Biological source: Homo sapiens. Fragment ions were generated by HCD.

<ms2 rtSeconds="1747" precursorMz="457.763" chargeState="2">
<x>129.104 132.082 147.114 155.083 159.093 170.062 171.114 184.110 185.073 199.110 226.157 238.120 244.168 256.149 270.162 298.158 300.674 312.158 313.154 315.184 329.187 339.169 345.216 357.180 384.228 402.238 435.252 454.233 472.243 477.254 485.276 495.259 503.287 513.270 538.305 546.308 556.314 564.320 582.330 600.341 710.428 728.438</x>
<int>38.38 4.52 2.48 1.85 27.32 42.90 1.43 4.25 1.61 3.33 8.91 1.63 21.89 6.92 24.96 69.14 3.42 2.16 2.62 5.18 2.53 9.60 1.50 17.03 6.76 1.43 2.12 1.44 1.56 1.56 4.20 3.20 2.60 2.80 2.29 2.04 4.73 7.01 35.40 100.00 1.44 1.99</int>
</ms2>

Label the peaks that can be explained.
147.114  y1 +K
244.168  y2 +P
345.216  y3 +T
402.238  y4 +G
503.287  y5 +T
600.341  y6 +P
300.674  y6^2
728.438  y7 +K
315.184  b2 +WK
129.104  y1-H2O
226.157  y2-H2O
384.228  y4-H2O
485.276  y5-H2O
582.330  y6-H2O
710.428  y7-H2O
298.158  b2-NH3
171.114  PT-CO internal
199.110  PT internal
357.180  PTGT internal
454.233  PTGTP internal
159.093  imm W

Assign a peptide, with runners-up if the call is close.
WKPTGTPK
Confidence: near certain

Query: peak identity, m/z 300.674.
The peak at m/z 300.674 is assigned to y6^2, which represents the last 6 residues (PTGTPK), charge 2+.

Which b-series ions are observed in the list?
b2.

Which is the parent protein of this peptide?
Monoglyceride lipase (MGLL, Q99685), residues 35 to 42.